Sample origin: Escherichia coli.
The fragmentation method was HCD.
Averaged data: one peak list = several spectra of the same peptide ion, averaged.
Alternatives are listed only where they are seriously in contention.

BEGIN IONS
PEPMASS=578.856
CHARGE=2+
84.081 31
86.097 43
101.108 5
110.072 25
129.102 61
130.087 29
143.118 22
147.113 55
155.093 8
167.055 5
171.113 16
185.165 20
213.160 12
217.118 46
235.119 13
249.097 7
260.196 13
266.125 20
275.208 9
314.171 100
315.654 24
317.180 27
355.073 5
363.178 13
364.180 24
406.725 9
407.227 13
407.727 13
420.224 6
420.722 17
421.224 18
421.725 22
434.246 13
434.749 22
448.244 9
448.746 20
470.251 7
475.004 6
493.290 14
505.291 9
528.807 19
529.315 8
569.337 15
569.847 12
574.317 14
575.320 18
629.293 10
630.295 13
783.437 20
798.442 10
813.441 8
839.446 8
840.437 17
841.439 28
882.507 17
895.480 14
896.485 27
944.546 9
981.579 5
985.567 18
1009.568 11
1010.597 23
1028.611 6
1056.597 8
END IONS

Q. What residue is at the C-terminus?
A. Lysine, i.e. K.

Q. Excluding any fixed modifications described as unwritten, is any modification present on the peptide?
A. No, there is none to report.

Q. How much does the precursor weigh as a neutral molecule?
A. Multiplying (m/z − 1.00728) by 2 gives a neutral mass of 1155.697 Da.

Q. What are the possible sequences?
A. {"VLIDRGEVKK": "confident, 99%"}

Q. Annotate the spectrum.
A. 84.081 [Imm-K-17], 86.097 [Imm-L/I], 101.108 [Imm-K], 129.102 [y1-18], 130.087 [y1-17], 147.113 [y1], 185.165 [a2], 213.160 [b2], 275.208 [y2], 407.227 [y7-18^2+], 407.727 [y7-17^2+], 529.315 [y9^2+], 569.847 [parent-18^2+], 783.437 [b7], 882.507 [b8], 944.546 [y8], 1010.597 [b9]

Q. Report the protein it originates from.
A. Membrane-bound lytic murein transglycosylase A (mltA, P0A935), residues 214 to 223.

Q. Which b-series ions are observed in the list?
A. b2, b7, b8 and b9.